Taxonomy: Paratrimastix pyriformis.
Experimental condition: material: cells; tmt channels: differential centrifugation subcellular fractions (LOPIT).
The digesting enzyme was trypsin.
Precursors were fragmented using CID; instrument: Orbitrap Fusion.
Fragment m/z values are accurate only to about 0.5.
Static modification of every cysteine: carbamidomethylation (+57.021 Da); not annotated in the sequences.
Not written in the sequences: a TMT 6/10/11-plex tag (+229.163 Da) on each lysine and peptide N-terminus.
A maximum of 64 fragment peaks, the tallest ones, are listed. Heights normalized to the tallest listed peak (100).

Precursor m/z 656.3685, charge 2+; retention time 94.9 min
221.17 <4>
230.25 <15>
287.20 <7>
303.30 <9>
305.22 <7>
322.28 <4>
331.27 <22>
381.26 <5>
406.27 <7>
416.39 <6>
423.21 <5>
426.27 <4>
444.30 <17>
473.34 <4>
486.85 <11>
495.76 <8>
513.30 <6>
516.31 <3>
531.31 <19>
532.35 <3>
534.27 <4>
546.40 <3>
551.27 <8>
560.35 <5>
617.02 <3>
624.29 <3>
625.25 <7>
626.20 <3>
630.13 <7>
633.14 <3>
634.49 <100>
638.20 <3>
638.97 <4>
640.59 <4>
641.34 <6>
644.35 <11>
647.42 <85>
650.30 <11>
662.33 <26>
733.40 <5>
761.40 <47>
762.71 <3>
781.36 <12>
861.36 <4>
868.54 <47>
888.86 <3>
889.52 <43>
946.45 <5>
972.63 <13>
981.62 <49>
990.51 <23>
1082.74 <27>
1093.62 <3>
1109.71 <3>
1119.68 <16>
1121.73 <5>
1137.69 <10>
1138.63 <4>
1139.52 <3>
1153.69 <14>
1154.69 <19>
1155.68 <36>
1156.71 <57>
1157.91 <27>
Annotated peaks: 322.28 is y2; 423.21 is y3; 551.27 is y4; 650.30 is y5; 781.36 is y6; 868.54 is y7; 981.62 is y8; 331.27 is b1; 444.30 is b2; 531.31 is b3; 662.33 is b4; 761.40 is b5; 889.52 is b6; 990.51 is b7; 1137.69 is b8; 305.22 is y2-NH3; 406.27 is y3-NH3; 534.27 is y4-NH3; 426.27 is b2-H2O; 513.30 is b3-H2O; 644.35 is b4-H2O; 972.63 is b7-H2O; 1119.68 is b8-H2O; 303.30 is a1; 416.39 is a2; 733.40 is a5; 1109.71 is a8; 647.42 is precursor-H2O(2+); 532.35 is b3+i; 1138.63 is b8+i
Best candidate: TLSMVQTFR
Estimated probability: 99%
Modified residues: only the fixed ones
Molecular formula: C55[13C]4H99N14[15N]O16S
Explained intensity: 56%
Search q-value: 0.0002
From protein: Arp2/3 complex 34 kDa subunit (PAPYR_7674, A0ABQ8UEU1)
Location: 206-214
Taxon: Paratrimastix pyriformis
Measured neutral mass: 1310.722 Da